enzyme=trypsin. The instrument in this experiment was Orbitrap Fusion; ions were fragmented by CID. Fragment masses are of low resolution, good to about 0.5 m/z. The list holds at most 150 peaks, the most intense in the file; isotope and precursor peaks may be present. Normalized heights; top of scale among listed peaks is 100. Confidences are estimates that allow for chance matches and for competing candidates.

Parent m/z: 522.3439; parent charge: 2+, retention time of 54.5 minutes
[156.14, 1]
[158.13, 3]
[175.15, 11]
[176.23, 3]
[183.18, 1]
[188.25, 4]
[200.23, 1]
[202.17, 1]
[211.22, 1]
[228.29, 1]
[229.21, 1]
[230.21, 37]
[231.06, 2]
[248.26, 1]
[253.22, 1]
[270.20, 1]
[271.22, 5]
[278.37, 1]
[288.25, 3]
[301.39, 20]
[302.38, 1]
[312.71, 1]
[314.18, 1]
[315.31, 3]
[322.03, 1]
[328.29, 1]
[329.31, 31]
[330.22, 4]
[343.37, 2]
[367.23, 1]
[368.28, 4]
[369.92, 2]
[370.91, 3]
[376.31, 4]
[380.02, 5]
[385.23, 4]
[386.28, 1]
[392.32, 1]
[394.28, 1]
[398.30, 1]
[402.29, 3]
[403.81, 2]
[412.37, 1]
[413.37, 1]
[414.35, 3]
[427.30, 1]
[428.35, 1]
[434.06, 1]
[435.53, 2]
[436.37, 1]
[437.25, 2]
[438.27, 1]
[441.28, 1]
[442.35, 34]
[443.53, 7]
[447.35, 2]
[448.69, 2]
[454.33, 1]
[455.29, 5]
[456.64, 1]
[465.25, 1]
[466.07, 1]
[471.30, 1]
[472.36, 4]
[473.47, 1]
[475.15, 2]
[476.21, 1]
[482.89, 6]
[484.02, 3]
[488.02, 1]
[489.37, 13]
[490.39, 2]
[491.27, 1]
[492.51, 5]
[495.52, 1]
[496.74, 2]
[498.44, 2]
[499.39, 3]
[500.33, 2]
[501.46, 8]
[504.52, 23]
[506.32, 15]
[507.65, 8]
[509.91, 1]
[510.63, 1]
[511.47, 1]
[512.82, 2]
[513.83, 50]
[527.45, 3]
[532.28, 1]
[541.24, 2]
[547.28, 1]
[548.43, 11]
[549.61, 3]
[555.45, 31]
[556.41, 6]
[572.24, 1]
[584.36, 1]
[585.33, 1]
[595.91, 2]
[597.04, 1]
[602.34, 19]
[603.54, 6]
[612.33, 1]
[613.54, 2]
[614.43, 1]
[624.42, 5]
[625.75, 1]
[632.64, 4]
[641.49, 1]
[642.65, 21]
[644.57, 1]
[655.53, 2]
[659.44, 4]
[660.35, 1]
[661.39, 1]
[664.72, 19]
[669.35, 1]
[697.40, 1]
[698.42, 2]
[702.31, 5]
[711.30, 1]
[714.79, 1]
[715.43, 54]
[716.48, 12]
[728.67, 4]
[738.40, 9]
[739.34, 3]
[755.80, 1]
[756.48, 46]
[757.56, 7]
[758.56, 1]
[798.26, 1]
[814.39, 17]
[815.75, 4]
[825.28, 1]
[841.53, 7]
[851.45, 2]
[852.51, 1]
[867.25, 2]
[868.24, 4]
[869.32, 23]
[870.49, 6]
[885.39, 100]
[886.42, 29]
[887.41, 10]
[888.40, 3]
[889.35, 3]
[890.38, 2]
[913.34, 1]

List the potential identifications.
(tmt)-VLISNLR
Assignment confidence: 99%

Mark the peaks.
158.13 y1-NH3; 175.15 y1; 271.22 y2-NH3; 288.25 y2; 301.39 a1; 329.31 b1; 385.23 y3-NH3; 386.28 y3-NH3 13C; 402.29 y3; 414.35 a2; 442.35 b2; 443.53 b2 13C; 472.36 y4-NH3; 473.47 y4-NH3 13C; 489.37 y4; 490.39 y4 13C; 513.83 precursor-H2O++; 527.45 a3; 555.45 b3; 556.41 b3 13C; 602.34 y5; 603.54 y5 13C; 624.42 b4-H2O; 715.43 y6; 716.48 y6 13C; 738.40 b5-H2O; 739.34 b5-H2O 13C; 756.48 b5; 757.56 b5 13C

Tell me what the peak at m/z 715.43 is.
You are looking at y6 at m/z 715.43, which corresponds to the last 6 residues (LISNLR), charge 1+.